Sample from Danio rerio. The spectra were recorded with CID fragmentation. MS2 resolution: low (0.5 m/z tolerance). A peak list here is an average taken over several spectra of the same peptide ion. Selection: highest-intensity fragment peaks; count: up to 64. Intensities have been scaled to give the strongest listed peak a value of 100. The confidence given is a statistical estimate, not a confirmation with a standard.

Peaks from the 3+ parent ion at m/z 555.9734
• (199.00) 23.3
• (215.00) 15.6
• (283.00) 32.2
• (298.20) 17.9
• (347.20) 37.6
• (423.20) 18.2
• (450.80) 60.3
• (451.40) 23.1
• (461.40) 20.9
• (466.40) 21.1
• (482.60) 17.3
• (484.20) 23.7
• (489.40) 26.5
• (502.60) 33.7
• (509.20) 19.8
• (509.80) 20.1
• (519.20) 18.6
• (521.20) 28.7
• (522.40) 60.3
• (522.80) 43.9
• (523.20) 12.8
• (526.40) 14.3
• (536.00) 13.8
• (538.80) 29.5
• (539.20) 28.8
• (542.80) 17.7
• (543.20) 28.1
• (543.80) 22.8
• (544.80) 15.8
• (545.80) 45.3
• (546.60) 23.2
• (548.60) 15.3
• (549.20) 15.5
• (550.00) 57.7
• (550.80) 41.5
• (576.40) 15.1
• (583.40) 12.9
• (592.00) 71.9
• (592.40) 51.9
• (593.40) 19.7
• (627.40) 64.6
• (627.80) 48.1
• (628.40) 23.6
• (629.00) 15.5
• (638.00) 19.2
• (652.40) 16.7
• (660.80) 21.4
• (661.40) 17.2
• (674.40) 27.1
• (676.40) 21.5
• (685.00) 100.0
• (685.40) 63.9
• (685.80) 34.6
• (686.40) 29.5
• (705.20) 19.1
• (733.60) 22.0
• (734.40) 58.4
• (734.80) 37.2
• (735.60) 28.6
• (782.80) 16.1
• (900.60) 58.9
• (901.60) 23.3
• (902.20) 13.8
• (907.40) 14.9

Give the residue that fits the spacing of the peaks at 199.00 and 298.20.
The separation is 99.20, consistent with valine (V) at residue mass 99.07.

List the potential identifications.
1. TPVDAPGKPEVLDVTK (prob. 0.99)

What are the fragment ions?
199.00 = b2, 298.20 = b3, 347.20 = y3, 450.80 = y8++, 484.20 = b5, 522.40 = y15+++, 543.20 = y10++, 550.00 = p-H2O+++, 592.00 = y11++, 627.40 = y12++, 674.40 = y6, 685.00 = y13++, 734.40 = y14++, 782.80 = y15++, 900.60 = y8, 901.60 = y8 13C

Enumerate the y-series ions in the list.
y3, y6, y8, y10, y11, y12, y13, y14 and y15.

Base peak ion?
mz=685.00; ion=y13++; description=the last 13 residues (DAPGKPEVLDVTK), charge 2+

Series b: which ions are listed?
b2, b3 and b5.